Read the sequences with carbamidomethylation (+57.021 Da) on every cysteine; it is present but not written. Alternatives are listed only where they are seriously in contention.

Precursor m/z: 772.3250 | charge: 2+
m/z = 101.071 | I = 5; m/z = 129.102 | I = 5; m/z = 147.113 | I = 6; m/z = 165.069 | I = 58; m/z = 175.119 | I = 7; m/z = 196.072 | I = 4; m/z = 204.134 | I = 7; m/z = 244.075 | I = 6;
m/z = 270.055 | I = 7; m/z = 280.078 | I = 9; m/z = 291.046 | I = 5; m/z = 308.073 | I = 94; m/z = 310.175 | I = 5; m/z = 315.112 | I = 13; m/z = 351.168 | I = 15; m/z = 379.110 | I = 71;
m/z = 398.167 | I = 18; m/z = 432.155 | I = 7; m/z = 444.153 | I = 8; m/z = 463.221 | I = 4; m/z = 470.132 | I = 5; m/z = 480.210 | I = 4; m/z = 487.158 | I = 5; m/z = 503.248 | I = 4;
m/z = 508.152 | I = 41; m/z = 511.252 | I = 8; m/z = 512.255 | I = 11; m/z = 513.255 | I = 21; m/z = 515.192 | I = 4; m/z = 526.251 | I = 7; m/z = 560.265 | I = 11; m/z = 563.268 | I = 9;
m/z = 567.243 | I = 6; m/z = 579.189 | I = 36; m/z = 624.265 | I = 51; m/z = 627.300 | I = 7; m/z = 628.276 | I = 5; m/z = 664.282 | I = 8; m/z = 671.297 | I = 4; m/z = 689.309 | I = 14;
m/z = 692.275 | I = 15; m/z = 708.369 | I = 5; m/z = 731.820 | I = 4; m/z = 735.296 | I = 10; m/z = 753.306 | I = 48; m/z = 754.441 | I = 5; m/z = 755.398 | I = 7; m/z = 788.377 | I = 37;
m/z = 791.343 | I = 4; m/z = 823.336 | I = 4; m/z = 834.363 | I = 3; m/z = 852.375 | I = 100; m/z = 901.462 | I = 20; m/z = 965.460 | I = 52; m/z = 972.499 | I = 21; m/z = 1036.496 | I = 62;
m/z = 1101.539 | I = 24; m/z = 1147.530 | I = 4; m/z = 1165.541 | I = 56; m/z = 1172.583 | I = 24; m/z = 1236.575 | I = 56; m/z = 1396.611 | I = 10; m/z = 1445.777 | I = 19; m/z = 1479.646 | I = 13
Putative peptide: M(ox)CAEAIVEGSEM(ox)GK
Est. probability: 99%
Theoretical neutral mass: 1542.6364 Da | Error: -0.6 ppm | Matched intensity: 80% | Cleavages seen: 13 of 13 | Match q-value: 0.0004 | Order not fixed by the main ion series: none
Peaks accounted for:
- y1-H2O, 129.102
- y1, 147.113
- y2, 204.134
- b2-CH4SO, 244.075
- a2, 280.078
- b2, 308.073
- b3-CH4SO, 315.112
- y3, 351.168
- b3, 379.110
- internal CAEA, 432.155
- b4-CH4SO, 444.153
- y4, 480.210
- y5-CH4SO, 503.248
- b4, 508.152
- b5-CH4SO, 515.192
- y6-CH4SO, 560.265
- y5, 567.243
- b5, 579.189
- y6, 624.265
- b6-CH4SO, 628.276
- a6, 664.282
- y7-CH4SO, 689.309
- b6, 692.275
- y7-H2O, 735.296
- y7, 753.306
- y8-CH4SO, 788.377
- b7, 791.343
- y8-H2O, 834.363
- y8, 852.375
- y9-CH4SO, 901.462
- y9, 965.460
- y10-CH4SO, 972.499
- y10, 1036.496
- y11-CH4SO, 1101.539
- y11-H2O, 1147.530
- y11, 1165.541
- y12-CH4SO, 1172.583
- y12, 1236.575
- y13, 1396.611

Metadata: The sample derives from Nicotiana benthamiana. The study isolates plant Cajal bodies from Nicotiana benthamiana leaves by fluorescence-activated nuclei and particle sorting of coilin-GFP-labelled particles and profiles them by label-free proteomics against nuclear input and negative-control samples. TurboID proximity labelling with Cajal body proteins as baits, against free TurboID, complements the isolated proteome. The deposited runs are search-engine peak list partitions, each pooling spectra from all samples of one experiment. Formaldehyde-fixed leaves; FANS then FAPS of CoilinA-GFP particles, ultracentrifugation; or TurboID biotin labelling with streptavidin enrichment. SDS-PAGE in-gel digestion, C18 StageTips; nanoLC-MS/MS on Exploris 480 (top20 HCD) or Q Exactive HF (top7). Recorded for this sample: material: leaf nuclear fractions and isolated Cajal bodies; extract: fluorescence-activated sorted nuclei and particles, crosslink reversed; method: label-free, Orbitrap Exploris 480, top20 HCD; pooled peak list. The peptides come from proteins digested with trypsin. Processing: isotope clusters collapsed and converted to charge 1; other peaks left as measured.